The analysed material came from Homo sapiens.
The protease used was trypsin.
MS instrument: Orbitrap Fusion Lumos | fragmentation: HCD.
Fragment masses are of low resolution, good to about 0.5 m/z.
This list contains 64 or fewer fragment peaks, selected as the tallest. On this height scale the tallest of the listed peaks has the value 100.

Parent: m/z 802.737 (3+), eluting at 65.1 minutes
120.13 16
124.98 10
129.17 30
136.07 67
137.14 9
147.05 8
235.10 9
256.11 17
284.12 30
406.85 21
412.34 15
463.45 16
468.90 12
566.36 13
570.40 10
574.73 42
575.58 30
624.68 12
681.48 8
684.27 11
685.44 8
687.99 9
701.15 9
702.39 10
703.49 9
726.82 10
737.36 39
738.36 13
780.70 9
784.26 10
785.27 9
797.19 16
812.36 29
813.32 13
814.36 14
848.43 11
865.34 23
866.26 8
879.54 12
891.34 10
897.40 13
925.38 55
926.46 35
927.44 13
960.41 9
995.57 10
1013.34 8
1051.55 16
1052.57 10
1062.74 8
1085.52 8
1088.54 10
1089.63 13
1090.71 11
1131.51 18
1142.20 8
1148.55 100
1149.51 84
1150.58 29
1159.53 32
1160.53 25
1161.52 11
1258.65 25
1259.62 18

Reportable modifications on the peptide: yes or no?
No, none.

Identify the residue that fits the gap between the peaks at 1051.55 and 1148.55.
The match is proline (P): gap 97.00, residue mass 97.05.

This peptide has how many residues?
21 residues in total.

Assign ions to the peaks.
{"y1": 147.05, "y7": 737.36, "y8": 865.34, "y9": 1051.55, "y10": 1148.55, "y10++": 574.73, "b6": 684.27, "b7": 812.36, "b7++": 406.85, "b8": 925.38, "b8++": 463.45, "b9": 1088.54, "b10": 1159.53, "b11": 1258.65, "y1-H2O": 129.17, "y8-NH3": 848.43, "a8": 897.40, "Imm-F": 120.13, "Imm-Y": 136.07, "y7 iso1": 738.36, "b7 iso1": 813.32, "y8 iso1": 866.26, "b8 iso1": 926.46, "y9 iso1": 1052.57, "y10 iso1": 1149.51, "b10 iso1": 1160.53, "b11 iso1": 1259.62}

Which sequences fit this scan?
KAFCSFQIYAVPWQGTMTLSK
How sure: high
Lower-ranked matches: none in contention